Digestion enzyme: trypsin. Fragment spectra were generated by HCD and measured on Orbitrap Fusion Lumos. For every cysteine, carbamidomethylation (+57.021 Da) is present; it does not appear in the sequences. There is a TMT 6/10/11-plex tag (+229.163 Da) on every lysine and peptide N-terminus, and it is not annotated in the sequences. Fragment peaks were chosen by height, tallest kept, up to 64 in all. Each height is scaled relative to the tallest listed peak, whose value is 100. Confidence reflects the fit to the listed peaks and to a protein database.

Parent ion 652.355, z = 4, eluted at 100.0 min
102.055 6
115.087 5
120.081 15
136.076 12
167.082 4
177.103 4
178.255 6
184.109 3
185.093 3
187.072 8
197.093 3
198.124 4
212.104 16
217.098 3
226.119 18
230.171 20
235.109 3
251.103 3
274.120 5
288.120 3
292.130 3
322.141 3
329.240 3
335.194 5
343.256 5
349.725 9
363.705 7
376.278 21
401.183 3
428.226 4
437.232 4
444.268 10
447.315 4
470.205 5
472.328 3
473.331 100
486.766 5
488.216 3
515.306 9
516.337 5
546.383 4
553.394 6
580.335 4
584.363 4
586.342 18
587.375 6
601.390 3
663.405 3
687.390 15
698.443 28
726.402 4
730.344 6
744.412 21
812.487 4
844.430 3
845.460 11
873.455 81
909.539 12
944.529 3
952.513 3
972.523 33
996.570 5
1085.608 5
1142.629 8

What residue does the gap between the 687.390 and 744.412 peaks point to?
The separation is 57.022, consistent with glycine (G) at residue mass 57.021.

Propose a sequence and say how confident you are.
VDAATGEVLGFSAYSPNPQPK - almost certain

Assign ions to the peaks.
- 376.28: y(1)
- 473.33: y(2)
- 601.39: y(3)
- 698.44: y(4)
- 349.73: y(4)(2+)
- 812.49: y(5)
- 909.54: y(6)
- 996.57: y(7)
- 329.24: b(1)
- 444.27: b(2)
- 515.31: b(3)
- 586.34: b(4)
- 687.39: b(5)
- 744.41: b(6)
- 873.46: b(7)
- 972.52: b(8)
- 1085.61: b(9)
- 1142.63: b(10)
- 584.36: y(3)-NH3
- 726.40: b(6)-H2O
- 845.46: a(7)
- 944.53: a(8)
- 167.08: internal-SP-H2O
- 184.11: internal-PN-CO
- 185.09: internal-SP
- 187.07: internal-DA
- 198.12: internal-PQ-CO
- 212.10: internal-PN
- 217.10: internal-FS-H2O
- 226.12: internal-PQ
- 235.11: internal-FS
- 251.10: internal-YS
- 274.12: internal-GFS-H2O
- 288.12: internal-TGE
- 292.13: internal-GFS
- 322.14: internal-SAY
- 102.06: E immonium
- 120.08: F immonium
- 136.08: Y immonium
- 230.17: intact tag

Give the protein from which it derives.
Propeptide PepSY amd peptidase M4 (Dhaf_1316, B8G254), residues 390 to 410.

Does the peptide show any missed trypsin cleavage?
Zero.